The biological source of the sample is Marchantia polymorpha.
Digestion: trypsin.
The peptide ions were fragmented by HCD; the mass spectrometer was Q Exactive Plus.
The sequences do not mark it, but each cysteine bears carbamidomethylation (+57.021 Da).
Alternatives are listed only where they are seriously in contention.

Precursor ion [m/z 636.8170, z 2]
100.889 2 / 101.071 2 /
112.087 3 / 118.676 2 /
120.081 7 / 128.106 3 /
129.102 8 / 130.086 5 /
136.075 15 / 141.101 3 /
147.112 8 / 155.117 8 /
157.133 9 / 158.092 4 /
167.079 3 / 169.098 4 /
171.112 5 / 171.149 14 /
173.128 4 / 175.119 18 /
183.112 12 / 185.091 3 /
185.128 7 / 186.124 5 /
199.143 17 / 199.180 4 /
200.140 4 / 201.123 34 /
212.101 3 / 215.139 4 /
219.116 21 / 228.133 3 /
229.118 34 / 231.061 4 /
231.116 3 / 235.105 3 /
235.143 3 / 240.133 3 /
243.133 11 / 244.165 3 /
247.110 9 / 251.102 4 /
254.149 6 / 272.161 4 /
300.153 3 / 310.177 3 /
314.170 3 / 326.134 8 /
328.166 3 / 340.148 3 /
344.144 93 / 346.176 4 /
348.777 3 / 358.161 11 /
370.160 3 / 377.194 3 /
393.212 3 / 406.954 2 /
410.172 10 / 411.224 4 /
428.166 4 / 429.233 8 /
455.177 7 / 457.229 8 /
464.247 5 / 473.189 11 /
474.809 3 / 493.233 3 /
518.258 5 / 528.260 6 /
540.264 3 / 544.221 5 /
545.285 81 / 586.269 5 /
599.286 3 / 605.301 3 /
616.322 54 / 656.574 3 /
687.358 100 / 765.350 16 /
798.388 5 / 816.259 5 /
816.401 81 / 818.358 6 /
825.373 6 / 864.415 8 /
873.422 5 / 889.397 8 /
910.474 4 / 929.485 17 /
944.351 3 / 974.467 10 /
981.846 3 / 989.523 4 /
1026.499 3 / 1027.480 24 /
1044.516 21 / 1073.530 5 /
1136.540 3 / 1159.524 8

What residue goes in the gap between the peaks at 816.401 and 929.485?
gap=113.084; residue=leucine or isoleucine (L/I); residue mass=113.084

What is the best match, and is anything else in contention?
LDDLEAAPAAMR
How sure: confident
Other candidates: none close

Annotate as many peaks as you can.
y(1) 175.119
y(3) 377.194
y(5) 545.285
y(6) 616.322
y(7) 687.358
y(8) 816.401
y(9) 929.485
y(10) 1044.516
b(2) 229.118
b(3) 344.144
b(4) 457.229
b(5) 586.269
y(1)-NH3 158.092
y(5)-NH3 528.260
y(6)-NH3^2+ 300.153
y(8)-H2O 798.388
y(10)-H2O 1026.499
y(10)-NH3 1027.480
b(3)-H2O 326.134
a(2) 201.123
a(4) 429.233
internal AP-CO 141.101
internal AP 169.098
internal LE-CO 215.139
internal DD 231.061
internal AAP 240.133
internal LE 243.133
internal LEA 314.170
internal DLE-H2O 340.148
internal DLE 358.161
internal DDLE 473.189
immonium R-NH3 112.087

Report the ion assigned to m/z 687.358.
The peak at m/z 687.358 is y(7): the last 7 residues (AAPAAMR), charge 1+.

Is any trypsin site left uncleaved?
There are none.

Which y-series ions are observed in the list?
y1, y3, y5, y6, y7, y8, y9 and y10.

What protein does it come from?
phosphoenolpyruvate carboxylase (AXG93_2442s1010, A0A176VE82), residues 832 to 843.